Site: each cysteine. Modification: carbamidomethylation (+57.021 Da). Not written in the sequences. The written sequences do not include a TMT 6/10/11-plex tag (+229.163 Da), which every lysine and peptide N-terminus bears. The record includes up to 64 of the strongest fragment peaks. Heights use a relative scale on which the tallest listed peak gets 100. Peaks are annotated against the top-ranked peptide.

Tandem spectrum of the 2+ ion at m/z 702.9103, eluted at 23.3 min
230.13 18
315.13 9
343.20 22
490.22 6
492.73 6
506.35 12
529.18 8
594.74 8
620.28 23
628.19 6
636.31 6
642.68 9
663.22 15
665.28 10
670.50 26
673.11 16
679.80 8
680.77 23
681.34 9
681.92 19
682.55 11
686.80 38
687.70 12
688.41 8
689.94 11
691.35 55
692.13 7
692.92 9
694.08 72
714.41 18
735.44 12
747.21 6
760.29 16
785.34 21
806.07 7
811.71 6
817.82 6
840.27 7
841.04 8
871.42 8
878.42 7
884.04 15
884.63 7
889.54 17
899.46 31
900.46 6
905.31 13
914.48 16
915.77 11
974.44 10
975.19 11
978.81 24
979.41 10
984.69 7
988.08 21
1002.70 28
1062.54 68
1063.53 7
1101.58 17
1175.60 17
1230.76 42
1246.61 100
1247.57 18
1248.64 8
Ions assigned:
* 714.41 = y6
* 785.34 = y7
* 899.46 = y8
* 1062.54 = y9
* 343.20 = b1
* 506.35 = b2
* 620.28 = b3
* 691.35 = b4
* 889.54 = b6
* 1101.58 = b8
* 1230.76 = b9
* 871.42 = b6-H2O
* 315.13 = a1
* 694.08 = precursor-H2O++
* 900.46 = y8 iso1
* 1063.53 = y9 iso1
Rank 1: LYNAPTIVER
How sure: 0.99
Modifications: only the fixed ones
Intensity explained: 39%
Cleavages seen: 7 of 9
Order not fixed by the main ion series: P5-T6, I7-V8

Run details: Sample organism: Escherichia coli. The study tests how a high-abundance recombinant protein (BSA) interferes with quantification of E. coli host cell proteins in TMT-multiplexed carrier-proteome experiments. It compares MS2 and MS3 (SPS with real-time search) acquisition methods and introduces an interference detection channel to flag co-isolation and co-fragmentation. The digest was prepared with trypsin. Mass spectrometer Orbitrap Fusion, fragmentation CID. Expect fragment mass errors of up to 0.5 m/z.